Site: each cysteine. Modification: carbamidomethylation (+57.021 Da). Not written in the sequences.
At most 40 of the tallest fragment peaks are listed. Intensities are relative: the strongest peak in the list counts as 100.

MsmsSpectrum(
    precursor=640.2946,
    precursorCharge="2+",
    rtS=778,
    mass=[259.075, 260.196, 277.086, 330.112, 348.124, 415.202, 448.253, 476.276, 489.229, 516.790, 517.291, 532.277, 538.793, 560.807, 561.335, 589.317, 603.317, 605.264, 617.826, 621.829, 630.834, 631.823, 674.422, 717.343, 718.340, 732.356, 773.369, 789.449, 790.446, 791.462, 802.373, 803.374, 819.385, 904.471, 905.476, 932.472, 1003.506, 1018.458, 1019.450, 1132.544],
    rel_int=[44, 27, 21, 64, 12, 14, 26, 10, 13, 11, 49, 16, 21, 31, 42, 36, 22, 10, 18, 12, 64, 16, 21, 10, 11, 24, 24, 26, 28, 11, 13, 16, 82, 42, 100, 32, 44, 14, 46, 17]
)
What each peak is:
ion	m/z
y5	532.28
y6	603.32
y7	732.36
y8	819.39
y9	932.47
y10	1003.51
b2	277.09
b3	348.12
y8-NH3	802.37
y11-H2O	1132.54
b2-H2O	259.08
b3-H2O	330.11
Candidate: EM(ox)ALSEAAENAK - 0.99
Modified residues: oxidation on M2
Molecular formula: C51H86N14O22S
Theoretical neutral mass: 1278.5762 Da
Mass error: -1.2 ppm
Intensity explained: 34%
Bond coverage: 6 of 11
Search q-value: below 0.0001
Source protein: Tetratricopeptide repeat protein (MXAN_4208, Q1D4P0)
Position in protein: 203-214
Observed mass: 1278.575 Da
Likely also present: TGSKDDIITATR (2+), giving y4 448.25, b5 489.23, y5 561.34, y6 674.42, b7 717.34, y7 789.45, y8 904.47

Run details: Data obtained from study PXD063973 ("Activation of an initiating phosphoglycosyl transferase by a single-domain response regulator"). The sample derives from Myxococcus xanthus DK 1622. The study asks how the phosphorylated single-domain response regulator EpsW activates exopolysaccharide biosynthesis in Myxococcus xanthus. It compares whole-cell proteomes of an epsW deletion mutant and wild type, and uses MiniTurbo proximity labelling (mTurbo-EpsW versus an sfGFP-mTurbo control) in wild type, difE and difD difG mutant backgrounds to find EpsW interaction partners. Recorded for this sample: strain: DK1622 background; material: cells. The proteins had been digested by trypsin. Fragmentation was carried out by HCD, with Orbitrap Exploris 480 as the instrument.